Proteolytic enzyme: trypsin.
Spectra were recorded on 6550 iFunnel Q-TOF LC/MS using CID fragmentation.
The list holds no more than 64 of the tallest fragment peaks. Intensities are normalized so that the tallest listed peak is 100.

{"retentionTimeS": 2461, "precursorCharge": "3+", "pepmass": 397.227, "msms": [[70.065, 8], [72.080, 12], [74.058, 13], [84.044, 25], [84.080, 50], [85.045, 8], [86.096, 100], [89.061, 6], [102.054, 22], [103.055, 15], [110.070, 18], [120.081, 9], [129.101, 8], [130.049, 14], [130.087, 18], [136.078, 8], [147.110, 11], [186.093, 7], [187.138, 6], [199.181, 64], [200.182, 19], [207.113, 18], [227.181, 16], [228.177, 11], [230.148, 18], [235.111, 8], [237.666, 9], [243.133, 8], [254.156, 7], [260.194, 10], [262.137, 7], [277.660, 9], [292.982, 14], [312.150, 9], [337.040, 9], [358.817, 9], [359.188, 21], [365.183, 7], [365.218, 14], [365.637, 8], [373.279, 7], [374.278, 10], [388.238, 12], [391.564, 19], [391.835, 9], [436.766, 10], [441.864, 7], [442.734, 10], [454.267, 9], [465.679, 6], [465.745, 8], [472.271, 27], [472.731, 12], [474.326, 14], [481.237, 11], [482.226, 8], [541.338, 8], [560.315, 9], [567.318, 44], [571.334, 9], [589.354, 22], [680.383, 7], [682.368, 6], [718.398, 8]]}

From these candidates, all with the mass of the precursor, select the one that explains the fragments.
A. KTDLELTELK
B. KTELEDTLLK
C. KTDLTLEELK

KTELEDTLLK, candidate B.

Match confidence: 98%
Peak identities:
74.06: y_1^2
84.04: immonium E-H2O
84.08: immonium K-NH3
86.10: immonium L/I
102.05: immonium E
129.10: y_1-H2O
130.09: y_1-NH3
147.11: y_1
230.15: b_2
237.67: y_4^2
260.19: y_2
359.19: b_3
373.28: y_3
454.27: b_4-H2O
465.75: b_8^2
472.27: b_4
474.33: y_4
571.33: y_5-H2O
589.35: y_5
718.40: y_6